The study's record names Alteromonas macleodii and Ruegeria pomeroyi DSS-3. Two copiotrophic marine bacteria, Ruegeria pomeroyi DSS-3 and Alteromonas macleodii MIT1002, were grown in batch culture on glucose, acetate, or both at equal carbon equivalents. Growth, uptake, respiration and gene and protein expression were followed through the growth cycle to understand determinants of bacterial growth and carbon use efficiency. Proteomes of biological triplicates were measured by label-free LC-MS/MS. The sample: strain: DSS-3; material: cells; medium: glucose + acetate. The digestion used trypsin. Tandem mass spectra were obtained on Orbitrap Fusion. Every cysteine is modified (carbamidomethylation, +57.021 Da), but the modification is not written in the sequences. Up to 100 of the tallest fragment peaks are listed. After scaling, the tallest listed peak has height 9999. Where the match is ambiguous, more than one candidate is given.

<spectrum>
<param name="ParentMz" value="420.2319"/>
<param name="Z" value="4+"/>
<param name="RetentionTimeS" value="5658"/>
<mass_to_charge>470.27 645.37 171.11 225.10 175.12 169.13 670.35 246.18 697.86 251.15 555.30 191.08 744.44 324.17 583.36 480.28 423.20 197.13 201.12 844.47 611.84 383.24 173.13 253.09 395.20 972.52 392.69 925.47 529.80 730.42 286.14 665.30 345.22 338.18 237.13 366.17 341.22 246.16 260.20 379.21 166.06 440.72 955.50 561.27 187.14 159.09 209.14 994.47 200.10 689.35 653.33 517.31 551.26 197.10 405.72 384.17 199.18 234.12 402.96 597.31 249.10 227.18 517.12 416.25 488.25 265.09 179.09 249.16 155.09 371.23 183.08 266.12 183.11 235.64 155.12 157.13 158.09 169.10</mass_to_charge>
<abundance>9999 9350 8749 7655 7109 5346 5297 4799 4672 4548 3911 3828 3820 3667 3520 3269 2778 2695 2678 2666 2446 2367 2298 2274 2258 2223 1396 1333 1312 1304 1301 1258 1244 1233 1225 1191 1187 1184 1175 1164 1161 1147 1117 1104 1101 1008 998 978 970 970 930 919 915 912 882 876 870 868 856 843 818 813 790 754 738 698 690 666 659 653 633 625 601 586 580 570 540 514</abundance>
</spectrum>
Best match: GLLGDIHQNFISHVK
P(correct): 0.99
Could also be: nothing close
Modified residues: none; Elemental formula: C76H120N22O21; Monoisotopic mass: 1676.8998 Da; Explained intensity: 38%; Bonds covered: 12 of 14; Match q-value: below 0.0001; Species: Ruegeria pomeroyi; Precursor neutral mass: 1676.898 Da; Stretches of unproven order: G1-L2, V14-K15
Assignments: 246.18 y2, 383.24 y3, 470.27 y4, 235.64 y4(2+), 583.36 y5, 730.42 y6, 844.47 y7, 972.52 y8, 555.30 y9(2+), 611.84 y10(2+), 697.86 y12(2+), 171.11 b2, 341.22 b4, 955.50 y8-NH3, 689.35 y12-NH3(2+), 286.14 LGD internal, 324.17 SHV internal, 338.18 ISH internal, 366.17 DIH internal, 379.21 IHQ internal, 423.20 GDIH internal